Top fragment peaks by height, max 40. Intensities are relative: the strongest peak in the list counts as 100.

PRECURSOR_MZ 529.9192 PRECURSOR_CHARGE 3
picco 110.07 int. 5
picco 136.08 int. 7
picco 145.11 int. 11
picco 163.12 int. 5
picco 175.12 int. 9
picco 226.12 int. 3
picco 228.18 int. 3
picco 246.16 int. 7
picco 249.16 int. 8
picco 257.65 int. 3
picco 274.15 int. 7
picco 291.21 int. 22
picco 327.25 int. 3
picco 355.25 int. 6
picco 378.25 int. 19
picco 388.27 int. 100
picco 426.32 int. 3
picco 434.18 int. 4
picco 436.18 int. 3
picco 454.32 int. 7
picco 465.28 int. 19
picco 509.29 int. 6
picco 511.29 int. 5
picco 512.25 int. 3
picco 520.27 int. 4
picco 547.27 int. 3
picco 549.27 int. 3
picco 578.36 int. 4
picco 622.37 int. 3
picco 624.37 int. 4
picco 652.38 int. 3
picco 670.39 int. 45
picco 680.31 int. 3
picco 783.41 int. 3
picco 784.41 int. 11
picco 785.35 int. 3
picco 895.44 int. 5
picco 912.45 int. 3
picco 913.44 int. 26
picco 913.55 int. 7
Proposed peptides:
1. YIC[+57.0215]DNQDTISSK[+144.1021] | 0.85
Modified residues: carbamidomethylation on C3 and an iTRAQ 4-plex tag on K12
Theoretical neutral mass: 1586.7368 Da
Precursor error: -0.7 ppm
Explained intensity: 23%
Bond coverage: 4 of 11
From protein: Albumin (ALB, P02769)
Taxon: Bos taurus
Order not fixed by the main ion series: Y1-T8
Fragment annotation: 136.08 -> imm. Y, 145.11 -> cleaved tag, 249.16 -> a2, 291.21 -> y1, 378.25 -> y2, 465.28 -> y3, 578.36 -> y4

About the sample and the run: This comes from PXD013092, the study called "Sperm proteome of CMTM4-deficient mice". The sample is from Mus musculus. Sample conditions: material: sperm; itraq mix: Cmtm4 knockout and wild type. The enzyme used for digestion was trypsin. MS instrument: Q Exactive.